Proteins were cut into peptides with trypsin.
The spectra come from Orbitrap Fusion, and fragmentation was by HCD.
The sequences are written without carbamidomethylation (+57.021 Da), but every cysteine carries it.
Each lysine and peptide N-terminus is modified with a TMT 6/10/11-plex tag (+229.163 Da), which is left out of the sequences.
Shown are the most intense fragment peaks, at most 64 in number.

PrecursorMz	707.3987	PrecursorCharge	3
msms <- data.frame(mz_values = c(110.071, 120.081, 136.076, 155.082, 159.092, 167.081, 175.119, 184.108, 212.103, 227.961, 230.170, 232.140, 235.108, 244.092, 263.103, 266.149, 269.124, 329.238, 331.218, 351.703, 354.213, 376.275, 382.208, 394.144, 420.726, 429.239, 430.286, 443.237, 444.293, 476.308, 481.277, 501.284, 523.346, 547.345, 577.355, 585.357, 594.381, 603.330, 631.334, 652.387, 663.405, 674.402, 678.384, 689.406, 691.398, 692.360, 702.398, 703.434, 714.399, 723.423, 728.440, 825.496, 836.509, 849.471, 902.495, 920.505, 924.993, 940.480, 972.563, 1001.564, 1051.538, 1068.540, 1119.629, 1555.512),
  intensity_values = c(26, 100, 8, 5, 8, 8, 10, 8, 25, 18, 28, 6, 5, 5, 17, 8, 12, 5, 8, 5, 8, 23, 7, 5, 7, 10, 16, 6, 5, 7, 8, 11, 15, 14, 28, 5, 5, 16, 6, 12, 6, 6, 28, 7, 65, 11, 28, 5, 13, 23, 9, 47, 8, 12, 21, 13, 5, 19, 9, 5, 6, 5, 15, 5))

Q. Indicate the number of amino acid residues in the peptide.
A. Length: 17 residues.

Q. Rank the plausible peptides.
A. TVFNPNVFFPGNIVIGR (confidence 99%)

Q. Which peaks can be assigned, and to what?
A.
- Imm-F, 120.081
- y1, 175.119
- tag ion, 230.170
- y2, 232.140
- internal PGN, 269.124
- b1, 331.218
- internal PGNI, 382.208
- b2, 430.286
- y4, 444.293
- internal PGNIV, 481.277
- b3, 577.355
- a4, 663.405
- b4, 691.398
- y7, 728.440
- y8, 825.496
- b6, 902.495
- y9, 972.563
- b7, 1001.564
- y10, 1119.629

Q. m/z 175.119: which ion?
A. The annotation at m/z 175.119 is y1, which stands for the last residue (R), charge 1+.

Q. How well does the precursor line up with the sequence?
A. Computed m/z 707.4000, giving -1.8 ppm error.

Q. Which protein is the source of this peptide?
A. Uncharacterized protein, isoform A (Dmel\CG10254, Q9XZ32), residues 257 to 273; the same sequence is also encoded elsewhere (other genes: 1).